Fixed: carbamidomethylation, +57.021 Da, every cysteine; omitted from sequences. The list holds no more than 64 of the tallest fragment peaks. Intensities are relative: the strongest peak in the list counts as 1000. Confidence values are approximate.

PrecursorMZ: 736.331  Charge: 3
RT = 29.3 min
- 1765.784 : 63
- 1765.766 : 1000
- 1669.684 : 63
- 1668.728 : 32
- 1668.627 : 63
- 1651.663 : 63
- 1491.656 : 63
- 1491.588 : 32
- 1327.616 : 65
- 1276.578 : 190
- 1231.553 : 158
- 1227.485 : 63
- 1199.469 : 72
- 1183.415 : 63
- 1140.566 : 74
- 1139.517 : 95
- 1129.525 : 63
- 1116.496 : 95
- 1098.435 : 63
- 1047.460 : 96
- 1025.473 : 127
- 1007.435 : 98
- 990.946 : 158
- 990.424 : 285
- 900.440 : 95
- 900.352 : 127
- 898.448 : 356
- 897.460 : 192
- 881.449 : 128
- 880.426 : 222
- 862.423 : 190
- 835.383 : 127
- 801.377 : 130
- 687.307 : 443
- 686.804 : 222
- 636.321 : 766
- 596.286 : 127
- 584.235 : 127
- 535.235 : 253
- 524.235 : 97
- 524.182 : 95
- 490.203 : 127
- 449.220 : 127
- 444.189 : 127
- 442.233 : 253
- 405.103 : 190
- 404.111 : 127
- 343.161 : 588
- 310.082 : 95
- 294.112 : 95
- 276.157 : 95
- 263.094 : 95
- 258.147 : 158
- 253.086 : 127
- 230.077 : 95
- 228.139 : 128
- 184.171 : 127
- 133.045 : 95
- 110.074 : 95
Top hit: INDVPGGYDHNYVLDSGDEK
Estimated probability: 0.99
Competing matches: none
Theoretical neutral mass: 2205.9815 Da
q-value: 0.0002
Stretches of unproven order: G6-D9, V13-D15, S16-D18, E19-K20
Peaks accounted for: [(276.157, "y2+"), (535.235, "y5+"), (862.423, "y8+"), (1025.473, "y9+"), (1139.517, "y10+"), (1276.578, "y11+"), (1668.728, "y15+"), (1765.766, "y16+"), (990.424, "y18++"), (1047.460, "y19++"), (343.161, "b3+"), (442.233, "b4+"), (258.147, "y2-H2O+"), (687.307, "y12-H2O++"), (1651.663, "y15-NH3+"), (230.077, "int ND")]

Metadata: The peptides result from digestion with trypsin. The measurements were made on TripleTOF 5600.